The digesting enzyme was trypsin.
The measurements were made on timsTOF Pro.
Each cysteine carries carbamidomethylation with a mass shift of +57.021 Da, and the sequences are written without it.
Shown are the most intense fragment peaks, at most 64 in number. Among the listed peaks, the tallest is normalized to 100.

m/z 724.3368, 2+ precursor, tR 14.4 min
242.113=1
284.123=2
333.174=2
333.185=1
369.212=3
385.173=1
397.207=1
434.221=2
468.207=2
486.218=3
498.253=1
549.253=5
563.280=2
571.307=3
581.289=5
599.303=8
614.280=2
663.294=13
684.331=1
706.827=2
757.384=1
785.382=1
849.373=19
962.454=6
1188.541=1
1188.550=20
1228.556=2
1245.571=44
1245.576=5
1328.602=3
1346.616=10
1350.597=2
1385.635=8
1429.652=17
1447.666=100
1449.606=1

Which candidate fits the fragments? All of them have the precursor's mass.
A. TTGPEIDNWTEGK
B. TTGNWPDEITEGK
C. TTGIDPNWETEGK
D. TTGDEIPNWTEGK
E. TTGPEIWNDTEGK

Candidate E: TTGPEIWNDTEGK.

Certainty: 99%
Peak identities:
| m/z | ion |
|---|---|
| 242.113 | b3-H2O+ |
| 284.123 | internal-GPE |
| 333.174 | y3+ |
| 385.173 | internal-TGPE |
| 397.207 | internal-GPEI |
| 434.221 | y4+ |
| 468.207 | b5-H2O+ |
| 486.218 | b5+ |
| 549.253 | y5+ |
| 571.307 | a6+ |
| 581.289 | b6-H2O+ |
| 599.303 | b6+ |
| 614.280 | y11-H2O++ |
| 663.294 | y6+ |
| 757.384 | a7+ |
| 785.382 | b7+ |
| 849.373 | y7+ |
| 962.454 | y8+ |
| 1188.550 | y10+ |
| 1228.556 | y11-NH3+ |
| 1245.576 | y11+ |
| 1328.602 | y12-H2O+ |
| 1346.616 | y12+ |
| 1447.666 | precursor+ |